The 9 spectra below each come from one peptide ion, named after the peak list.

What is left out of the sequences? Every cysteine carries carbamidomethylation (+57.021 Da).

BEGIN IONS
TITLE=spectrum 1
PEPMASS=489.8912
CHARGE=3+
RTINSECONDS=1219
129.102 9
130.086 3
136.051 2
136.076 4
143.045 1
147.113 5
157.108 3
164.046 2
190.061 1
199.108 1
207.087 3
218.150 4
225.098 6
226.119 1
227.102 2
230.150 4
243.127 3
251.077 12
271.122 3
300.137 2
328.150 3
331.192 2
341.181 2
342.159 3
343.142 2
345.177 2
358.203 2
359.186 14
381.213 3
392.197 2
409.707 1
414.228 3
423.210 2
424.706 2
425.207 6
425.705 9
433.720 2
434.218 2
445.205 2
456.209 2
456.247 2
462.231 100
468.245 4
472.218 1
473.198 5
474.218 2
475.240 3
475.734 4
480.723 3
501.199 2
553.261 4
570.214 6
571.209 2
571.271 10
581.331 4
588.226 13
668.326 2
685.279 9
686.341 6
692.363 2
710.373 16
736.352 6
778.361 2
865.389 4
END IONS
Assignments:
internal PET 328.15
y3-18 341.18
b6^2 343.14
internal TKD 345.18
y7^2 392.20
a4 445.21
internal DKDP 456.21
internal PETK 456.25
b4 473.20
internal ETKD 474.22
b5-18 570.21
y5-18 571.27
b5 588.23
y6-18 668.33
b6 685.28
y6 686.34
Candidates, best first:
1. DNDKDPPPETKDP | probable, 90%
Theoretical neutral mass: 1466.6525 Da
Precursor mass error: -0.5 ppm
Intensity explained: 19%
Bonds covered: 4 of 12
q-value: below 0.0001
Protein match: Histone deacetylase (LOC113503209, A0A7E5WJI4)
Observed mass: 1466.652 Da

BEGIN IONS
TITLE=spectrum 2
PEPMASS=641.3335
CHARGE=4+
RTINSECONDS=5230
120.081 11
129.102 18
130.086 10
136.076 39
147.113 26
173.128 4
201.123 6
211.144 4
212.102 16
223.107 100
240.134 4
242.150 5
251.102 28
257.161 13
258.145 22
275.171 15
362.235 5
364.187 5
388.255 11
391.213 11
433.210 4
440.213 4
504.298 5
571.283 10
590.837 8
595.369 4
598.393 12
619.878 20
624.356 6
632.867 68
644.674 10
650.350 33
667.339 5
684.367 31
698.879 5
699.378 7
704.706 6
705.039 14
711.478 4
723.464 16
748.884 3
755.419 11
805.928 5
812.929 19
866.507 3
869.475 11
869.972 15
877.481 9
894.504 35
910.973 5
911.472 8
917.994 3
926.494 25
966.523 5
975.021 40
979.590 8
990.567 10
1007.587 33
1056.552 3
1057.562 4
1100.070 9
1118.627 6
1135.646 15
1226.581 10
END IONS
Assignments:
y1-18 129.10
y1-17 130.09
Y immonium 136.08
y1 147.11
y2-17 201.12
internal PN 212.10
a2 223.11
b2 251.10
y6^2 362.24
b3 364.19
b4-18 433.21
internal PNID 440.21
y9^2 590.84
y16^3 650.35
y11^2 698.88
y11^2 isotope 699.38
y17^3 704.71
y17^3 isotope 705.04
y6 723.46
y12^2 755.42
y13^2 812.93
y14^2 869.48
y14^2 isotope 869.97
y15^2 926.49
y16^2 975.02
y17^2 1056.55
y18^2 1100.07
Candidates, best first:
1. SYISYPNIDLSEWRDHRVLAK | confident, 99%
Theoretical neutral mass: 2561.3027 Da
Precursor mass error: +0.9 ppm
Intensity explained: 52%
Bonds covered: 12 of 20
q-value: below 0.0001
Protein match: Transcription factor capicua isoform X1 (LOC113499164, A0A7E5W3W3)
Observed mass: 2561.305 Da

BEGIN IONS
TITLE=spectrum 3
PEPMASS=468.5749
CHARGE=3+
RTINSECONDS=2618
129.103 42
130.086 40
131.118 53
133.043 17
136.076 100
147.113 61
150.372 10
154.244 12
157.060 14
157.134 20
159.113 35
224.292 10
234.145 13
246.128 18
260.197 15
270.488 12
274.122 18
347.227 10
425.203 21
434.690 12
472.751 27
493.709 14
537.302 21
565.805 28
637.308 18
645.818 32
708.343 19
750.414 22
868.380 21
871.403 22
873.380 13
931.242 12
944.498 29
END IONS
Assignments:
y1-18 129.10
y1-17 130.09
C(cam) immonium 133.04
Y immonium 136.08
y1 147.11
a2 246.13
y2 260.20
b2 274.12
b8-18^2 425.20
y8^2 472.75
y4 537.30
y10^2 565.81
y11-17^2 637.31
y11^2 645.82
y6 750.41
y8 944.50
Candidates, best first:
1. LCSVGHNVNYIK | confident, 99%
Theoretical neutral mass: 1402.7027 Da
Precursor mass error: +0.1 ppm
Intensity explained: 63%
Bonds covered: 7 of 11
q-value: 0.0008
Protein match: non-specific protein-tyrosine kinase (LOC113495033, A0A7E5VM51)
Observed mass: 1402.703 Da

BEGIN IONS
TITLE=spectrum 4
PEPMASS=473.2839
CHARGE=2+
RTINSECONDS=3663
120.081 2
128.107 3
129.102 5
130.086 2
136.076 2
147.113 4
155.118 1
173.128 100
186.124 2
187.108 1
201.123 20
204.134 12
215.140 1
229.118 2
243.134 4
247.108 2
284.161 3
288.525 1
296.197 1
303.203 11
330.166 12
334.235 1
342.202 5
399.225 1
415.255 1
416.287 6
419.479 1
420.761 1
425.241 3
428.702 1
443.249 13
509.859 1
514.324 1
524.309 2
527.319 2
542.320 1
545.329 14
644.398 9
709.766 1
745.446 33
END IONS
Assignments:
y1-18 129.10
y1-17 130.09
y1 147.11
a2 173.13
y2-18 186.12
y2-17 187.11
b2 201.12
y2 204.13
internal IT 215.14
internal VE 229.12
internal EL 243.13
b3-18 284.16
y3 303.20
internal TVE 330.17
internal VEL 342.20
internal ELVG 399.23
y4 416.29
y8-18^2 420.76
internal ITVE 443.25
y5-18 527.32
y5 545.33
y6 644.40
y7 745.45
Candidates, best first:
1. SITVELVGK | confident, 99%
Theoretical neutral mass: 944.5542 Da
Precursor mass error: -1.1 ppm
Intensity explained: 91%
Bonds covered: 7 of 8
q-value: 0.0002
Protein match: Dynein heavy chain, cytoplasmic (LOC113503403, A0A7E5WLB6)
Observed mass: 944.553 Da

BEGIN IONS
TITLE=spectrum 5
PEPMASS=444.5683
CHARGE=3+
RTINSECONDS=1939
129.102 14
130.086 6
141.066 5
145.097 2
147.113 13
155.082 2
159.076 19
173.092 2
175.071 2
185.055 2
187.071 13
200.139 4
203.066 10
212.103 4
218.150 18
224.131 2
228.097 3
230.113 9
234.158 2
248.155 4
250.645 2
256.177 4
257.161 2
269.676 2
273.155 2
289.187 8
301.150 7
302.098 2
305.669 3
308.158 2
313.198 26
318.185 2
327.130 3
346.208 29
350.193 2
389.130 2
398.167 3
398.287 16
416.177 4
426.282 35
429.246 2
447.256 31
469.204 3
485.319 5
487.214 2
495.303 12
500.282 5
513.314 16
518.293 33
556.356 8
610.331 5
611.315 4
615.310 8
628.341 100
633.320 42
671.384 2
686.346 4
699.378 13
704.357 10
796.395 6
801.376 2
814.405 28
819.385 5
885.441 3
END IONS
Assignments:
y1-18 129.10
y1-17 130.09
internal TG-18 141.07
y3^2 145.10
y1 147.11
internal AT-18 155.08
internal TG 159.08
internal AT 173.09
internal SD-28 175.07
internal SD-18 185.06
internal DA 187.07
y2-18 200.14
internal SD 203.07
internal ATG-18 212.10
y2 218.15
y5^2 224.13
internal ATG 230.11
b5-18^2 248.16
y6-18^2 250.65
b2 256.18
b5^2 257.16
y3 289.19
internal ATGA 301.15
internal DAD 302.10
b6-18^2 305.67
y7-18^2 308.16
b3 313.20
y4 346.21
b7^2 350.19
internal SDAD 389.13
a4 398.29
b4 426.28
y5-18 429.25
y5 447.26
a5 485.32
b5-18 495.30
y6-18 500.28
b5 513.31
y6 518.29
b6-18 610.33
b6-17 611.32
y7-18 615.31
b6 628.34
y7 633.32
a7 671.38
y8-18 686.35
b7 699.38
y8 704.36
b8-18 796.40
y9-18 801.38
b8 814.41
y9 819.39
b9 885.44
Candidates, best first:
1. RVGLSDADATGAAK | confident, 99%
Theoretical neutral mass: 1330.6841 Da
Precursor mass error: -0.8 ppm
Intensity explained: 95%
Bonds covered: 12 of 13
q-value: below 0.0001
Protein match: Ubiquitin-like protein 4A (LOC113502275, A0A7E5WFU9)
Observed mass: 1330.683 Da

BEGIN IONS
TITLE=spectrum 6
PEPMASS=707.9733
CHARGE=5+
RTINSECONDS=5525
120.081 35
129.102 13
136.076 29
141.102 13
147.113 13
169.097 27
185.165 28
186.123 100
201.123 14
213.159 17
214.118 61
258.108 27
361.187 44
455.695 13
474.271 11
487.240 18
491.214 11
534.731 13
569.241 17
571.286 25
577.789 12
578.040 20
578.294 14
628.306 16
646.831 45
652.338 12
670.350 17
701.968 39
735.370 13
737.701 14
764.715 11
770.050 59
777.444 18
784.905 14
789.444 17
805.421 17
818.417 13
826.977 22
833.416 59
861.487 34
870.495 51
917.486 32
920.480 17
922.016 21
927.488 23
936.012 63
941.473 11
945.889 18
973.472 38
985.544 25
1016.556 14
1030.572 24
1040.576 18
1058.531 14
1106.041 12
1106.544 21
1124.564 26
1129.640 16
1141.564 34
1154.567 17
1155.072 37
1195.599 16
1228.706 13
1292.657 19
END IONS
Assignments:
y1-18 129.10
Y immonium 136.08
y1 147.11
a2 185.17
b2 213.16
y19^3 737.70
y20^3 770.05
b8 917.49
y8 927.49
b9 1030.57
y9 1040.58
y19^2 1106.04
y19^2 isotope 1106.54
b10 1129.64
y20^2 1154.57
y20^2 isotope 1155.07
y21-17^2 1195.60
b11 1228.71
Candidates, best first:
1. LVVTRCSTLVVPPYWDNHASSILDTELHGKK | probable, 90%
Theoretical neutral mass: 3534.8293 Da
Precursor mass error: +0.2 ppm
Intensity explained: 26%
Bonds covered: 9 of 30
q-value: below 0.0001
Protein match: Protein furry isoform X1 (LOC113504291, A0A7E5WQ86)
Observed mass: 3534.830 Da

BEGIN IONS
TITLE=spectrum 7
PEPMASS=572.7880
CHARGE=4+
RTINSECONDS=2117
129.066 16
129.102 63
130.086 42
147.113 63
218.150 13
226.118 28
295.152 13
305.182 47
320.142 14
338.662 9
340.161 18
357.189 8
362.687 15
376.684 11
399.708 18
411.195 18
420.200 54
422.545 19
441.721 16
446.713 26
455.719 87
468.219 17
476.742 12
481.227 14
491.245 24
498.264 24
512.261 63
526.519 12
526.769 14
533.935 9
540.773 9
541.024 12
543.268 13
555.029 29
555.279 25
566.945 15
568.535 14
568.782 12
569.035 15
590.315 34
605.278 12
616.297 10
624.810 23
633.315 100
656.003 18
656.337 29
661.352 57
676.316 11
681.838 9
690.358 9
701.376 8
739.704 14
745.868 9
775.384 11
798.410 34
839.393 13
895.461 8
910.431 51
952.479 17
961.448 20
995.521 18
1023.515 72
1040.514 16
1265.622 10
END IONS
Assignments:
b2 129.07
y1-18 129.10
y1-17 130.09
y1 147.11
y2 218.15
internal PQ 226.12
y3 305.18
b6^2 320.14
internal PQN 340.16
b7^2 376.68
y8^2 399.71
b8-18^2 411.20
b8^2 420.20
y12^3 422.55
b9-18^2 446.71
b9^2 455.72
internal PQNQ 468.22
y5 491.25
b10^2 512.26
y19^4 526.52
y19^4 isotope 526.77
y20^4 540.77
y20^4 isotope 541.02
b15^3 543.27
y21^4 555.03
y21^4 isotope 555.28
b16^3 566.95
parent-17^4 568.54
parent-17^4 isotope 568.78
parent-17^4 2nd isotope 569.04
y6 590.32
internal PQNQH 605.28
b12-17^2 616.30
y12^2 633.32
y18^3 656.00
y18^3 isotope 656.34
y7 661.35
internal PQNQHA 676.32
b13^2 681.84
y21^3 739.70
b14^2 745.87
y8 798.41
b8 839.39
b9 910.43
a10 995.52
b10 1023.52
y10 1040.51
y12 1265.62
Candidates, best first:
1. AGGHCRLSAIPQNQHAVADSAK | confident, 99%
Theoretical neutral mass: 2287.1240 Da
Precursor mass error: -0.5 ppm
Intensity explained: 86%
Bonds covered: 18 of 21
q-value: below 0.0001
Protein match: Talin-1 isoform X1 (LOC113499982, A0A7E5W6Y1)
Observed mass: 2287.123 Da

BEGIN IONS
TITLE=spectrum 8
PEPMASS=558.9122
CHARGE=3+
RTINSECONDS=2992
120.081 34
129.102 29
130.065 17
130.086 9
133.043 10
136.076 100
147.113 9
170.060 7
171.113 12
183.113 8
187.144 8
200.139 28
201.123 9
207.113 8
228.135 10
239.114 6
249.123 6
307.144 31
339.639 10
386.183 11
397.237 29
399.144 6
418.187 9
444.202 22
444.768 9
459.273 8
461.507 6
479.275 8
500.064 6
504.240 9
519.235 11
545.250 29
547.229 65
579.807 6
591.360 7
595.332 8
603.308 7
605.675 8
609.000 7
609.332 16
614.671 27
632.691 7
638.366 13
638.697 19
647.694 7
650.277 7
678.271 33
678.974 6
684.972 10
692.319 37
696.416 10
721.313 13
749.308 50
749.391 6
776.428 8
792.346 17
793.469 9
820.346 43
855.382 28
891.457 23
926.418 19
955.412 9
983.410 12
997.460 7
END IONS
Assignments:
F immonium 120.08
y1-18 129.10
y1-17 130.09
C(cam) immonium 133.04
Y immonium 136.08
y1 147.11
internal TH 239.11
internal FT 249.12
y2 307.14
b5^2 339.64
internal FTH 386.18
internal THC 399.14
b3 418.19
y3 444.20
a4 519.24
y4 545.25
b4 547.23
a5 650.28
b5 678.27
y5 692.32
a6 721.31
b6 749.31
a7 792.35
b7 820.35
y6 855.38
y7 926.42
a8 955.41
b8 983.41
y8 997.46
Candidates, best first:
1. RTCEMAAYFTHCK | confident, 99%
Theoretical neutral mass: 1673.7113 Da
Precursor mass error: +2.1 ppm
Intensity explained: 63%
Bonds covered: 10 of 12
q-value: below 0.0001
Protein match: Coatomer subunit alpha (LOC113495443, A0A7E5VNQ1)
Observed mass: 1673.715 Da

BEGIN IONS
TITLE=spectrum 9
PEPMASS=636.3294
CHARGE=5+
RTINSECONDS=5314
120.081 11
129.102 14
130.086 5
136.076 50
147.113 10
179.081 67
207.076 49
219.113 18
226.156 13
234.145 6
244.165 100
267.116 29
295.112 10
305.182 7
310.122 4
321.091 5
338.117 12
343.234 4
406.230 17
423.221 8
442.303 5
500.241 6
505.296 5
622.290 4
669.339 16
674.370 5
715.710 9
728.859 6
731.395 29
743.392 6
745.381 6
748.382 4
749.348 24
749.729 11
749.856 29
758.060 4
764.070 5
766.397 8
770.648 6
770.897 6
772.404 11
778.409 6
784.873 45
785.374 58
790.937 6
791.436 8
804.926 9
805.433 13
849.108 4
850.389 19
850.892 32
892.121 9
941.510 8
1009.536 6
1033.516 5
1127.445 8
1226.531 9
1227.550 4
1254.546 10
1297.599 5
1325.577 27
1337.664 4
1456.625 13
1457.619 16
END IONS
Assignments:
F immonium 120.08
y1-18 129.10
y1-17 130.09
Y immonium 136.08
y1 147.11
y2 234.15
y3 305.18
y4 406.23
y8^2 423.22
y5 505.30
b12^2 674.37
b19^3 715.71
y14^2 728.86
b13^2 731.40
y7 748.38
b21^3 778.41
b14^2 804.93
b14^2 isotope 805.43
y10 1033.52
Candidates, best first:
1. VTYGRTTLRDAINFISAHQTSPNEVTASK | probable, 90%
Theoretical neutral mass: 3176.6214 Da
Precursor mass error: -3.4 ppm
Intensity explained: 23%
Bonds covered: 12 of 28
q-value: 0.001
Observed mass: 3176.611 Da

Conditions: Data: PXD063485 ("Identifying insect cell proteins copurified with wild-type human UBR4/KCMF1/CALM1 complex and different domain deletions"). Sample source (organism): Trichoplusia ni. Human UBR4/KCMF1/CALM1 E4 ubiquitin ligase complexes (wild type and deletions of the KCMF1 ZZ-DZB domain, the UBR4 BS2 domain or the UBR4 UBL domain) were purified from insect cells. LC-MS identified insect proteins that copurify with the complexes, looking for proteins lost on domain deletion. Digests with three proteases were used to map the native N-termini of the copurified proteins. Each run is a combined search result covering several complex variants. Proteolytic enzyme: trypsin. Instrument: Orbitrap Exploris 480, HCD.